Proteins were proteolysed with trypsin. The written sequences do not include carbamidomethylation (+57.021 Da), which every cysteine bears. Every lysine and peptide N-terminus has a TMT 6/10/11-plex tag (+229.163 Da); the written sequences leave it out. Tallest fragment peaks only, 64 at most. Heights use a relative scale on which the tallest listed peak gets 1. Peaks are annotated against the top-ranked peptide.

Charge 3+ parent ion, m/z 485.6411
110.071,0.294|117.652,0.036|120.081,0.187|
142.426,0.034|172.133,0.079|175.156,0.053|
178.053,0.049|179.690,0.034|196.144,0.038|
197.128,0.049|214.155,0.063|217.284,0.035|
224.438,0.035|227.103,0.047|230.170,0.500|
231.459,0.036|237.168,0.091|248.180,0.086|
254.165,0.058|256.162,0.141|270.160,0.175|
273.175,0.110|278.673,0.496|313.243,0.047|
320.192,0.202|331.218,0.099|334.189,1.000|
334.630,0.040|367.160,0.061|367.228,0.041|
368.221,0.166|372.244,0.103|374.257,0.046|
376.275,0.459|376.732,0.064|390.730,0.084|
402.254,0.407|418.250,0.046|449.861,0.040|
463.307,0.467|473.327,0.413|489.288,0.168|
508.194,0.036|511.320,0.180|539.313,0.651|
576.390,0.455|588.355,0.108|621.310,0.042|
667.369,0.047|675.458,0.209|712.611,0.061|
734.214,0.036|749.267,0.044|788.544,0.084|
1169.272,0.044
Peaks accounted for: [(376.28, "y1 +K"), (463.31, "y2 +S"), (576.39, "y3 +L"), (675.46, "y4 +V"), (788.54, "y5 +L"), (331.22, "b1 +T"), (402.25, "b2 +A"), (539.31, "b3 +H"), (270.16, "b3^2"), (667.37, "b4 +Q"), (334.19, "b4^2"), (390.73, "b5^2 +L"), (374.26, "a2"), (511.32, "a3"), (110.07, "Imm-H"), (230.17, "whole tag")]
Match: TAHQLVLSK (very strong)
Chemical formula: C60[13C]8H117N15[15N]2O17 | Monoisotopic mass: 1453.9022 Da | Mass error: -0.5 ppm | Intensity explained: 59% | Residues whose order the peaks leave open: none